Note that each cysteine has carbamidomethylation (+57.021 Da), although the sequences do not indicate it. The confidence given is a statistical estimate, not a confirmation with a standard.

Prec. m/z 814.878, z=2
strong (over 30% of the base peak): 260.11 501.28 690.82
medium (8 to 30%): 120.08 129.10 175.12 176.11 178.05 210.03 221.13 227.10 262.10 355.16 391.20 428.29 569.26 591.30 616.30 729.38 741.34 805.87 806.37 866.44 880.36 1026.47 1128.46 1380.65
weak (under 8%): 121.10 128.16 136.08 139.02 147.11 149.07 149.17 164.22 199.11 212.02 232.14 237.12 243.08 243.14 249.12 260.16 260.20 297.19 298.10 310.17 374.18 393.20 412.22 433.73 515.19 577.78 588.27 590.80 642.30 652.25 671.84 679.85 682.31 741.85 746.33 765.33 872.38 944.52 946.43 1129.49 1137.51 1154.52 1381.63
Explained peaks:
ion	m/z
F immonium	120.08
y1	175.12
TP internal	199.11
a2	221.13
PE internal	227.10
y2	232.14
b2	249.12
PEQ internal	355.16
y8^2	433.73
y5	501.28
PEQC internal	515.19
y10-NH3^2	569.26
y10^2	577.78
y6	616.30
y11^2	642.30
PEQCH internal	652.25
y12-NH3^2	682.31
y12^2	690.82
y7	729.38
y13^2	741.34
PEQCHI internal	765.33
precursor-H2O^2	805.87
precursor-NH3^2	806.37
y8	866.44
y9	1026.47
b9	1128.46
y10-NH3	1137.51
y10	1154.52
y12	1380.65
Candidate: FTPEQCHIDPATGR
Match confidence: very high, 99%
Also possible: none in contention
Mods: only the fixed ones
Elemental formula: C69H105N21O23S
Calculated monoisotopic mass: 1627.7413 Da
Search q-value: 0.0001
Measured neutral mass: 1627.741 Da
Order not shown by the fragments: P10-T12

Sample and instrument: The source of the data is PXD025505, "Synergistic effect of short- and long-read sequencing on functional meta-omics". Sample conditions: organism: human gut metagenome; material: feces; clinical group: healthy; extract: protein fraction from sequential DNA/RNA/protein extraction, in-gel tryptic digest. The peptides result from digestion with trypsin. What were the spectra measured on? Q Exactive HF.